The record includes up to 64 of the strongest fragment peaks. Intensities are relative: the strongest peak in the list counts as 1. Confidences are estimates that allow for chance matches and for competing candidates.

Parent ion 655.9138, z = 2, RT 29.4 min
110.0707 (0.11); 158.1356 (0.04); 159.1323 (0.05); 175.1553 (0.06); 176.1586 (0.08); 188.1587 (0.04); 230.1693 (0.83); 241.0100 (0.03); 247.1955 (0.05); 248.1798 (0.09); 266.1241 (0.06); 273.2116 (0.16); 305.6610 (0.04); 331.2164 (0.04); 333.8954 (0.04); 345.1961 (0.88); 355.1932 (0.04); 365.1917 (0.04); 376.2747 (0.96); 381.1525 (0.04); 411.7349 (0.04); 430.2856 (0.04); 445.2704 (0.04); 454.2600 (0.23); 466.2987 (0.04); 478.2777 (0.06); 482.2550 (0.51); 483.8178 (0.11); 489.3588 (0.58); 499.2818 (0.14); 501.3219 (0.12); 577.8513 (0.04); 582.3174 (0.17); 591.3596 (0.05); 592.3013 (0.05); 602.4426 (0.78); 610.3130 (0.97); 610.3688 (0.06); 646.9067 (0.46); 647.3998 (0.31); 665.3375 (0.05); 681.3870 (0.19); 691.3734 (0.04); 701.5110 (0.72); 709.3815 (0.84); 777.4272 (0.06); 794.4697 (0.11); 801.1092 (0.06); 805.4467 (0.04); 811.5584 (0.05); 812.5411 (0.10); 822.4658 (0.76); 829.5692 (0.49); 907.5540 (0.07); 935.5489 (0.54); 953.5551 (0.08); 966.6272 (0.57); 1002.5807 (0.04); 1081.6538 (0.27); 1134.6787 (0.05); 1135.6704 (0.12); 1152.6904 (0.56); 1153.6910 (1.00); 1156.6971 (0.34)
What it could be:
1. [TMT6plex]-DHQVLIK[TMT6plex], almost certain
Molecular formula: C54[13C]8H105N13[15N]2O15
Matched intensity: 74%
Protein's organism: Felis catus
Fragment matches:
110.07,imm. H
230.17,whole tag
266.12,int HQ
345.20,b1+
355.19,b4++
365.19,int HQV
376.27,y1+
411.73,b5++
454.26,a2+
478.28,int HQVL
482.26,b2+
483.82,y6++
489.36,y2+
582.32,a3+
592.30,b3-H2O+
602.44,y3+
610.31,b3+
646.91,precursor-H2O++
647.40,precursor-NH3++
681.39,a4+
691.37,b4-H2O+
701.51,y4+
709.38,b4+
794.47,a5+
805.45,b5-NH3+
812.54,y5-NH3+
822.47,b5+
829.57,y5+
907.55,a6+
935.55,b6+
966.63,y6+

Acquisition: Taxon: Felis catus. The sample: material: kidney cortex. The enzyme used for digestion was trypsin. Instrument: Orbitrap Fusion Lumos.